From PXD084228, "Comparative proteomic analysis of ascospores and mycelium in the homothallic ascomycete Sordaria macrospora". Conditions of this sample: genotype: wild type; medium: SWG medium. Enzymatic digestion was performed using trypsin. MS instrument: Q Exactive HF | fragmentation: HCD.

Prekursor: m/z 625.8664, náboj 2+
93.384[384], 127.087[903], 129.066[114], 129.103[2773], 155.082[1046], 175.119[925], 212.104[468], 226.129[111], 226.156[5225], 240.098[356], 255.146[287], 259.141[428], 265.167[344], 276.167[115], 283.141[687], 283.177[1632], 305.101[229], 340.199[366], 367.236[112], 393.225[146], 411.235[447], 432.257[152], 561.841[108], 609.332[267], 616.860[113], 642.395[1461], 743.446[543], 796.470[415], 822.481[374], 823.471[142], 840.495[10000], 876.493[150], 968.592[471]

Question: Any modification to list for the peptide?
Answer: No.

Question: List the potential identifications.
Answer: AGGPKPTPLGVTR
Confidence: 99%

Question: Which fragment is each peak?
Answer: y8 at 840.495; int. PK at 226.156; int. GPK at 283.177; y6 at 642.395; int. GP at 155.082; y1 at 175.119; int. GP-CO at 127.087; b4 at 283.141; y7 at 743.446; y9 at 968.592; int. GGP at 212.104; b5 at 411.235; y2-NH3 at 259.141; y8-H2O at 822.481; int. GGPK at 340.199; a4 at 255.146; b7 at 609.332; y4 at 432.257; b10 at 876.493; b5-H2O at 393.225; y8-NH3 at 823.471; y2 at 276.167; b2 at 129.066; prec-H2O++ at 616.860; int. PLGV at 367.236; y11++ at 561.841

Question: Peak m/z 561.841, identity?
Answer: The signal at m/z 561.841 corresponds to y11++, namely the last 11 residues (GPKPTPLGVTR), charge 2+.